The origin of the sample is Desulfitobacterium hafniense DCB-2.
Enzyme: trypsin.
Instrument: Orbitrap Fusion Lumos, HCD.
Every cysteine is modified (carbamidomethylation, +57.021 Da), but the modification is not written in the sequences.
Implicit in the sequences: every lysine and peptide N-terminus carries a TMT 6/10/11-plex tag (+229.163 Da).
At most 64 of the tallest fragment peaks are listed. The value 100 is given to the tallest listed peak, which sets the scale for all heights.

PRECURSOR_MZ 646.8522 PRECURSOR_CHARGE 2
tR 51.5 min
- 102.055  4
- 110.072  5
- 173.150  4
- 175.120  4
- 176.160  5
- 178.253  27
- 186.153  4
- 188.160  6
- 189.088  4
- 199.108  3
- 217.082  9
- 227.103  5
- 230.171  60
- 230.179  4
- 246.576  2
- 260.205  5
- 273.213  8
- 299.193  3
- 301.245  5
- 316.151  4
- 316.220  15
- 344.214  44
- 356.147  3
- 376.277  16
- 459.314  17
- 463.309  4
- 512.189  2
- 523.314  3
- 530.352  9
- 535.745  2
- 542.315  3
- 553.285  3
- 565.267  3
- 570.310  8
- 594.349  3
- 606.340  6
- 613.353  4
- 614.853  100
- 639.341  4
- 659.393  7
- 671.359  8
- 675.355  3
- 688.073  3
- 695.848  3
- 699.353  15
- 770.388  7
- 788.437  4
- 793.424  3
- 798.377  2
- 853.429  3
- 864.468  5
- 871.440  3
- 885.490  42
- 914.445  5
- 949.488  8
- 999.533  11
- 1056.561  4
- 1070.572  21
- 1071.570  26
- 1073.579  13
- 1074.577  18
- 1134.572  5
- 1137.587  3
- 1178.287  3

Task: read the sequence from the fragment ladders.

Precursor: m/z 646.8522; charge: 2+; neutral mass: 1291.690 Da.

Stepping through the y ions from the C-terminus, beginning from water plus a proton (19.018):
y1 376.277: +357.259 = K(+229.16)
y2 523.314: +147.037 = M(+15.99)
y3 594.349: +71.035 = A
y 949.488: +355.139 = an open gap
Subtracting the last y ion from MH+: 343.21 = N with the terminal +229.16

b ladder, read from the N-terminal end, beginning with a proton (1.007):
b1 344.214: +343.207 = N with the terminal +229.16
b3 570.310: +226.096 = tentatively E + P, order unknown
b4 699.353: +129.043 = E
b5 770.388: +71.035 = A
From the last b ion to the whole peptide (MH+, less water): 504.30 = tentatively K(+229.16) + M(+15.99), order unknown

The steps fix N[226.096 Da]EAM[Oxidation]K, where a mass stands for residues that they leave open.

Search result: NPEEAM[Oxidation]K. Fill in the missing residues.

226.096 = PE (calculated 226.095)
Its calculated mass is 1291.685 Da, and the precursor gives 1291.690.

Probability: 99%
Matched peaks: 614.853 -> prec-CH4SO^2, 230.171 -> whole tag, 344.214 -> b1, 885.490 -> y6-CH4SO, 459.314 -> y2-CH4SO, 376.277 -> y1, 699.353 -> b4, 316.220 -> a1, 530.352 -> y3-CH4SO, 570.310 -> b3, 671.359 -> a4, 949.488 -> y6, 659.393 -> y4-CH4SO, 770.388 -> b5, 788.437 -> y5-CH4SO, 102.055 -> Imm-E, 553.285 -> b3-NH3, 594.349 -> y3, 853.429 -> b6-CH4SO, 542.315 -> a3, 523.314 -> y2